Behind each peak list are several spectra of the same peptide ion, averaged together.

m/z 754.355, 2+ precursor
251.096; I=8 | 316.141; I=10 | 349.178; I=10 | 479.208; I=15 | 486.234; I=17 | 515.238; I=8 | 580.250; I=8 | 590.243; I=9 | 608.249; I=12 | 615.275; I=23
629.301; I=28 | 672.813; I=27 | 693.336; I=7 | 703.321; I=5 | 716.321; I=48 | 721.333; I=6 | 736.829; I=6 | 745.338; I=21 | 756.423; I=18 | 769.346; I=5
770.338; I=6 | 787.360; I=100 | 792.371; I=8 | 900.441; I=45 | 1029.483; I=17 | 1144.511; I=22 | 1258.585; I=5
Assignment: YSLDELATEHSSR [very high, 99%]
Mods: none; Intensity explained: 94%; Bonds covered: 10 of 12
Interpreted peaks: 349.178 y3 | 486.234 y4 | 615.275 y5 | 716.321 y6 | 787.360 y7 | 900.441 y8 | 1029.483 y9 | 515.238 y9²⁺ | 1144.511 y10 | 629.301 y11²⁺ | 672.813 y12²⁺ | 251.096 b2 | 479.208 b4 | 608.249 b5 | 721.333 b6 | 792.371 b7 | 580.250 b10²⁺ | 769.346 y7-H2O | 770.338 y7-NH3 | 590.243 b5-H2O | 703.321 b6-H2O | 693.336 a6 | 745.338 parent-H2O²⁺ | 316.141 SLD internal

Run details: Sample origin: Zea mays. The experiment used CID for fragmentation.